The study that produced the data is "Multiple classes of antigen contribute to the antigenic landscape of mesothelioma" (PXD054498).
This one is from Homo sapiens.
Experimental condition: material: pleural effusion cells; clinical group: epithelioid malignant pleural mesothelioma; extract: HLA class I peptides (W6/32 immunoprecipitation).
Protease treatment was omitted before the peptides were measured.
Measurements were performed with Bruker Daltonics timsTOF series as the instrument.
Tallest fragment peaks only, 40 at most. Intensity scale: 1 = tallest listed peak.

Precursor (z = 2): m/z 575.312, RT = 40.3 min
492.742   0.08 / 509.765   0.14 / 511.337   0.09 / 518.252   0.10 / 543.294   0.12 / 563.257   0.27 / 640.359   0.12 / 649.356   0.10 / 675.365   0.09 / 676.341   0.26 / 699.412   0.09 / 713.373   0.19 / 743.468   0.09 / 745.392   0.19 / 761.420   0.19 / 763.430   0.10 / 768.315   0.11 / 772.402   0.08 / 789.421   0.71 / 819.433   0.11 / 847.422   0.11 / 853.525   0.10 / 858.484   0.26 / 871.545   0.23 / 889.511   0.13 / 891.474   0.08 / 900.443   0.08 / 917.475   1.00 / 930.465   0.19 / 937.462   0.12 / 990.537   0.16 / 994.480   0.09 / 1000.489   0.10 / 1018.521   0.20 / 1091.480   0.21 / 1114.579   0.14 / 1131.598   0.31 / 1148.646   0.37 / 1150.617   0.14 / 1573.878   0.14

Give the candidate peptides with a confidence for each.
- DYQRLLQTI (0.99)

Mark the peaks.
* 917.475 = b7
* 789.421 = b6
* 563.257 = b4
* 676.341 = b5
* 871.545 = y7
* 1018.521 = b8
* 761.420 = a6
* 990.537 = a8
* 509.765 = b8^2+
* 1000.489 = b8-H2O
* 853.525 = y7-H2O
* 743.468 = y6
* 511.337 = internal-QRLL
* 772.402 = b6-NH3
* 900.443 = b7-NH3

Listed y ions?
y6 and y7.

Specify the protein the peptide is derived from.
ZZ-type zinc finger-containing protein 3 (ZZZ3, Q8IYH5), residues 502 to 510.

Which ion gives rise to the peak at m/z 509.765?
m/z 509.765 is identified as b8^2+, representing the first 8 residues (DYQRLLQT), charge 2+.

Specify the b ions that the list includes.
b4, b5, b6, b7 and b8.